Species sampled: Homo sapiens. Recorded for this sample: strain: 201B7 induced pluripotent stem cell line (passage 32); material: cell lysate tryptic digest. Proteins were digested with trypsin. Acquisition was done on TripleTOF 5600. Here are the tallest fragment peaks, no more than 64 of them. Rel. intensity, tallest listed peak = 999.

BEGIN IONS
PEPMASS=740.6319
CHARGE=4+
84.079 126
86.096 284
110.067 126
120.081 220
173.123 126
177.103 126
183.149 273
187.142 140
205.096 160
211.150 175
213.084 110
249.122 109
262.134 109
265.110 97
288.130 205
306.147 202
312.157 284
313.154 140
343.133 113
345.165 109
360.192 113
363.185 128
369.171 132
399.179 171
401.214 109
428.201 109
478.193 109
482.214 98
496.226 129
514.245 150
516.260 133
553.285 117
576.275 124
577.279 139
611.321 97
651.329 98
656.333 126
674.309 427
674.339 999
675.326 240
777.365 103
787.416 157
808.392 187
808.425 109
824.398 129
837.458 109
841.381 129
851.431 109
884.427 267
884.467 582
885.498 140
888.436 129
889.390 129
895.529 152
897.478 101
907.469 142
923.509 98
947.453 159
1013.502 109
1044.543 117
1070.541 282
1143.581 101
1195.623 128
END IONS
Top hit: GFTINEYTIRPLGVTGVAGEPLPVDSEK (90%)
Formula: C133H211N33O43
Share of listed intensity explained: 41%
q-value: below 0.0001
Protein match: DNA polymerase beta (POLB, P06746)
Location: 290-317
Species: Homo sapiens
Measured neutral mass: 2958.498 Da
Residues whose order the peaks leave open: G1-F2, I4-R10, P11-A18, V24-D25, S26-K28
Peaks accounted for:
y3: 363.185
y5: 577.279
y6: 674.339
y7: 787.416
y8: 884.467
y9: 1013.502
y10: 1070.541
b2: 205.096
b3: 306.147
b10: 1195.623
y6-H2O: 656.333
b3-H2O: 288.130
b4-H2O: 401.214
a2: 177.103
internal-PVD: 312.157
imm. K-NH3: 84.079
imm. L/I: 86.096
imm. F: 120.081